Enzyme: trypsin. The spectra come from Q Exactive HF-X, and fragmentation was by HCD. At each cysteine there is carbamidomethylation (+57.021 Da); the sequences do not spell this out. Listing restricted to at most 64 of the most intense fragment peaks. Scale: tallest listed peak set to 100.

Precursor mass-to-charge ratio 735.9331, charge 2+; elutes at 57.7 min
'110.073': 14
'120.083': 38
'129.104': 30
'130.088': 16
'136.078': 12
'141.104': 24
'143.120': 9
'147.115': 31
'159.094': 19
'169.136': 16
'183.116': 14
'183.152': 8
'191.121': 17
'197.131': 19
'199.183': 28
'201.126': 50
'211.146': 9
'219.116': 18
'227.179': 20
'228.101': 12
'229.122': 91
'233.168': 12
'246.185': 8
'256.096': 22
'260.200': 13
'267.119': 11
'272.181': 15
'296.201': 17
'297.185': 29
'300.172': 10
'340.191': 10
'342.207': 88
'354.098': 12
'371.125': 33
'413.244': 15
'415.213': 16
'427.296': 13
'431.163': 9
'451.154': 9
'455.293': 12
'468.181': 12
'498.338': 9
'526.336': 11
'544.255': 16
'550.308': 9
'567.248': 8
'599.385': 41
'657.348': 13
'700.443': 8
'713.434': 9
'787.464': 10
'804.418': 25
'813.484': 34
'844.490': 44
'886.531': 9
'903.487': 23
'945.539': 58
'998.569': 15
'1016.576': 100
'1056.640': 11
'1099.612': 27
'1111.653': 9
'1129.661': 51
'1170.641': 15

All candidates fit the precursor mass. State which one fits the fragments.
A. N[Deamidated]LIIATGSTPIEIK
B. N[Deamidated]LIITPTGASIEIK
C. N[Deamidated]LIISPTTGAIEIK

Chosen: A (N[Deamidated]LIIATGSTPIEIK). b and y ions with a match: 11 for A, 7 for B and 7 for C.

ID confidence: near certain, 98%
What each peak is: 129.10 -> y1-H2O, 130.09 -> y1-NH3, 147.12 -> y1, 183.15 -> int. PI-CO, 199.18 -> int. LI-CO, 201.13 -> a2, 211.15 -> int. PI, 227.18 -> int. LI, 229.12 -> b2, 260.20 -> y2, 340.19 -> int. PIE, 342.21 -> b3, 427.30 -> a4, 455.29 -> b4, 498.34 -> a5, 526.34 -> b5, 599.39 -> y5, 787.46 -> y7, 844.49 -> y8, 945.54 -> y9, 998.57 -> y10-H2O, 1016.58 -> y10, 1111.65 -> y11-H2O, 1129.66 -> y11